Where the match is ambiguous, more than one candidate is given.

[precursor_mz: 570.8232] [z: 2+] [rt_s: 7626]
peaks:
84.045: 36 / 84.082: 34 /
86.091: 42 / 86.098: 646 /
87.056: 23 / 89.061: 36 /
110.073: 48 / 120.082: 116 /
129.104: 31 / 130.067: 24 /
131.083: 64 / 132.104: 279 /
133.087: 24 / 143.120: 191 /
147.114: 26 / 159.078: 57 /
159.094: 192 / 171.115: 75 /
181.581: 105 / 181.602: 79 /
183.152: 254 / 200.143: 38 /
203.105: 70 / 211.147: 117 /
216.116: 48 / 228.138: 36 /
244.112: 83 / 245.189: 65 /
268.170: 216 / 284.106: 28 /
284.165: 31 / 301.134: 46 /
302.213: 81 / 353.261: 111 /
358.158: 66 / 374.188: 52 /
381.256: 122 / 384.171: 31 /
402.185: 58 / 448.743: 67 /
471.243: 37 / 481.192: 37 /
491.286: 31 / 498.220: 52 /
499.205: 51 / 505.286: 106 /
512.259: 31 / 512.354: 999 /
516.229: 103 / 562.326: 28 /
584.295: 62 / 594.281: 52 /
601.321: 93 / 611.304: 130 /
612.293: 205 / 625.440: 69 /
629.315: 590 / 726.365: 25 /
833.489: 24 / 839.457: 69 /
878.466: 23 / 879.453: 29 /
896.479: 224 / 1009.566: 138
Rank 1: SAGWNIPIGLL
Match probability: 99%
Explained intensity: 82% | Backbone bonds with an ion: 8 of 10 | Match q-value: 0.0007 | Taxon: Homo sapiens | Residues whose order the peaks leave open: S1-A2, G3-W4
Interpreted peaks:
* 132.104 = y1
* 245.189 = y2
* 302.213 = y3
* 512.354 = y5
* 625.440 = y6
* 159.078 = b2
* 402.185 = b4
* 516.229 = b5
* 629.315 = b6
* 726.365 = b7
* 839.457 = b8
* 896.479 = b9
* 1009.566 = b10
* 384.171 = b4-H2O
* 498.220 = b5-H2O
* 499.205 = b5-NH3
* 611.304 = b6-H2O
* 612.293 = b6-NH3
* 878.466 = b9-H2O
* 879.453 = b9-NH3
* 131.083 = a2
* 374.188 = a4
* 601.321 = a6
* 562.326 = precursor-NH3^2
* 143.120 = internal IG-CO
* 171.115 = internal IG
* 183.152 = internal IP-CO
* 200.143 = internal NI-CO
* 211.147 = internal IP
* 216.116 = internal GW-CO
* 228.138 = internal NI
* 244.112 = internal GW
* 268.170 = internal PIG
* 301.134 = internal WN
* 358.158 = internal GWN
* 381.256 = internal IPIG
* 471.243 = internal GWNI
* 86.098 = immonium L/I
* 87.056 = immonium N
* 159.094 = immonium W

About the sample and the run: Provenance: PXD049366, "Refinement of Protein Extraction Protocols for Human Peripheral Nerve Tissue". Material from Homo sapiens was analysed. Digestion enzyme: trypsin. The spectra come from Orbitrap Eclipse, and fragmentation was by HCD.